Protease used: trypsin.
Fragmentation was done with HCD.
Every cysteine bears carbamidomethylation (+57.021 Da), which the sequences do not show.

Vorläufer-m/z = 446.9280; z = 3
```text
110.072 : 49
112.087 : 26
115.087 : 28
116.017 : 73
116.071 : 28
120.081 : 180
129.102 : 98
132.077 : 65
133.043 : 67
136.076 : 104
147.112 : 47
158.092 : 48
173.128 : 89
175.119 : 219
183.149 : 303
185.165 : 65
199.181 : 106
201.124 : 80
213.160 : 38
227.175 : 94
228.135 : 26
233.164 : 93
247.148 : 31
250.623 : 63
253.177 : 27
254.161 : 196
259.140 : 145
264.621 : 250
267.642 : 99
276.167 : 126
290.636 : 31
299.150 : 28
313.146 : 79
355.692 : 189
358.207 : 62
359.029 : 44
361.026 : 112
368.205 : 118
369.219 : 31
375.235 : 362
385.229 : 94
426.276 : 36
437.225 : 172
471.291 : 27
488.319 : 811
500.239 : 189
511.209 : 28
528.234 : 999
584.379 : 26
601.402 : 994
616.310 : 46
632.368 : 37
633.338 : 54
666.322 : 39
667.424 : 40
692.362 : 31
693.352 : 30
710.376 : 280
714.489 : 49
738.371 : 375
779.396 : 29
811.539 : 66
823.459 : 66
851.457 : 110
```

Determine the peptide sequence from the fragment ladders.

The neutral mass of the precursor (m/z 446.9280, 3+) is 1337.762 Da.

With water plus a proton (19.018) as the starting point, the y ladder from the C-terminus reads:
y1 175.119: +156.101 = R
y2 276.167: +101.048 = T
y3 375.235: +99.068 = V
y4 488.319: +113.084 = L/I
y5 601.402: +113.083 = L/I
y6 714.489: +113.087 = L/I
y7 811.539: +97.050 = P
MH+ minus the last y ion: 527.23 = a stretch that the mass alone does not identify

b ladder, read from the N-terminal end, beginning with a proton (1.007):
b2 254.161: +253.154 = a gap consistent with P + R
b3 368.205: +114.044 = N
b4 528.234: +160.029 = C(+57.02)
b6 738.371: +210.137 = a gap consistent with L/I + P
b7 851.457: +113.086 = L/I

That gives <gap 253.154>NCPLLLVTR; these steps do not settle the rest. Each L may be isoleucine.

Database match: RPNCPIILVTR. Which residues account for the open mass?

253.154 = RP (calculated 253.154)
Whole peptide: calculated 1337.760 Da, measured 1337.762.

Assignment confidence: high
Fragment assignments: b4 528.234; y5 601.402; y4 488.319; b6 738.371; y3 375.235; a6 710.376; b4^2+ 264.621; y1 175.119; b2 254.161; a4 500.239; y2-NH3 259.140; y2 276.167; b3 368.205; b7 851.457; internal II-CO 199.181; internal II 227.175; internal VT-CO 173.128; internal VT 201.124; b5^2+ 313.146; Imm-C(cam) 133.043; a7 823.459; y7 811.539; internal LV-CO 185.165; y3-NH3 358.207; y6 714.489; y1-NH3 158.092; internal LV 213.160; b4-NH3 511.209; y4-NH3 471.291; y5-NH3 584.379; Imm-R-NH3 112.087